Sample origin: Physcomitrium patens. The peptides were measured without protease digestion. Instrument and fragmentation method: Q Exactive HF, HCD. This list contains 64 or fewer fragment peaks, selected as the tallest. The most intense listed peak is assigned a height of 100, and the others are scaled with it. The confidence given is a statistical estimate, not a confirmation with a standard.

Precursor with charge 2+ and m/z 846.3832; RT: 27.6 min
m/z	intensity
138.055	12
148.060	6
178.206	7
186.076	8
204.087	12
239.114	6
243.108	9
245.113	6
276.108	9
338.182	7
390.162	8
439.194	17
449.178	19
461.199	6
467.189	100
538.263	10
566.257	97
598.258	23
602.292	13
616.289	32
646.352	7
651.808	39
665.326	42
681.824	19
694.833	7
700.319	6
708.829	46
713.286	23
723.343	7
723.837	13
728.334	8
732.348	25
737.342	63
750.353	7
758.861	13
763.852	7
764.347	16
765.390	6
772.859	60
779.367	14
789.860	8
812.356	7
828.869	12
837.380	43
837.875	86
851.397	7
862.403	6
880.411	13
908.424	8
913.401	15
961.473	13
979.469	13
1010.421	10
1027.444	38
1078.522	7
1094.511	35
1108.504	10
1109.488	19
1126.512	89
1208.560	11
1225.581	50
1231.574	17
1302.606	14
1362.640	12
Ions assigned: y1 at 148.060 | y4 at 390.162 | y5 at 461.199 | y6 at 598.258 | y7 at 713.286 | y8 at 812.356 | y9 at 913.401 | y10 at 1027.444 | y11 at 1126.512 | y12 at 1225.581 | y13 at 1362.640 | y13 2+ at 681.824 | y14 2+ at 732.348 | y15 2+ at 789.860 | b4 at 467.189 | b5 at 566.257 | b6 at 665.326 | b7 at 779.367 | b8 at 880.411 | b10 at 1094.511 | b11 at 1231.574 | b11 2+ at 616.289 | b12 at 1302.606 | b12 2+ at 651.808 | b13 2+ at 708.829 | b14 2+ at 737.342 | b15 2+ at 772.859 | y10-NH3 at 1010.421 | y11-H2O at 1108.504 | y11-NH3 at 1109.488 | y12-NH3 at 1208.560 | y14-H2O 2+ at 723.343 | y14-NH3 2+ at 723.837 | b4-H2O at 449.178 | b8-H2O at 862.403 | b9-H2O at 961.473 | b13-NH3 2+ at 700.319 | b14-H2O 2+ at 728.334 | b15-H2O 2+ at 763.852 | b15-NH3 2+ at 764.347 | a4 at 439.194 | a5 at 538.263 | prec-H2O 2+ at 837.380 | prec-NH3 2+ at 837.875 | internal TH at 239.114 | internal ANG at 243.108 | internal THV at 338.182
ID: (ac)-ADTHVVNTVDHANGAE 0.99
Elemental formula: C69H106N22O28
Precursor error: -1.7 ppm
Explained intensity: 89%
Bonds covered: 15 of 15
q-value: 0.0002
Measured neutral mass: 1690.752 Da